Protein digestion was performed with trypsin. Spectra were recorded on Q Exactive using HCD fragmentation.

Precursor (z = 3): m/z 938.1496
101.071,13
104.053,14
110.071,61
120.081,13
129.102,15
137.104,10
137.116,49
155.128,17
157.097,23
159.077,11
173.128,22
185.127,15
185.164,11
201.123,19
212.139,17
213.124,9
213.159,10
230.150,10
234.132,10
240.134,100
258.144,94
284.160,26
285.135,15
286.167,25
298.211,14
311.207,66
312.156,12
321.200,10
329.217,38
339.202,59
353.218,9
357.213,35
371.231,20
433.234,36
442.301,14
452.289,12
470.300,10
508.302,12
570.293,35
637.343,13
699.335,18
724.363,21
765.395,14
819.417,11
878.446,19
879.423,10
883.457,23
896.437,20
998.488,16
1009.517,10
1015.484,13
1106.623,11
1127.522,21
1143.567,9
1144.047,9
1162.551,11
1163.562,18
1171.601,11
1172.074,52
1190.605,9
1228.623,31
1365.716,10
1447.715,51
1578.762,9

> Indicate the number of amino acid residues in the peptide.
25 residues in total.

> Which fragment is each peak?
155.13 is y1; 286.17 is y2; 433.23 is y3; 570.29 is y4; 699.34 is y5; 883.46 is y7; 998.49 is y8; 1127.52 is y9; 1447.72 is y12; 724.36 is y12^2; 1578.76 is y13; 1143.57 is y19^2; 1172.07 is y20^2; 1228.62 is y21^2; 157.10 is b2; 258.14 is b3; 357.21 is b4; 470.30 is b5; 1106.62 is b11; 1365.72 is b13; 1190.61 is b22^2; 137.12 is y1-H2O; 1163.56 is y20-NH3^2; 240.13 is b3-H2O; 339.20 is b4-H2O; 452.29 is b5-H2O; 129.10 is a2; 230.15 is a3; 329.22 is a4; 442.30 is a5; 159.08 is internal GT; 173.13 is internal TV-CO; 185.13 is internal AI; 185.16 is internal VI-CO; 201.12 is internal TV; 213.16 is internal VI; 285.14 is internal HF; 321.20 is internal PSK(+8.01); 371.23 is internal GTVI; 101.07 is imm. Q; 104.05 is imm. M; 110.07 is imm. H; 120.08 is imm. F

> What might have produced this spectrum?
#1 VGTVIGSNK(+8.01)LEQMPSK(+8.01)EDAIEHFMK(+8.01), probability 0.99

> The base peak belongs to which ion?
The ion b3-H2O gives the peak at m/z 240.134; it corresponds to the first 3 residues (VGT), charge 1+ after loss of water.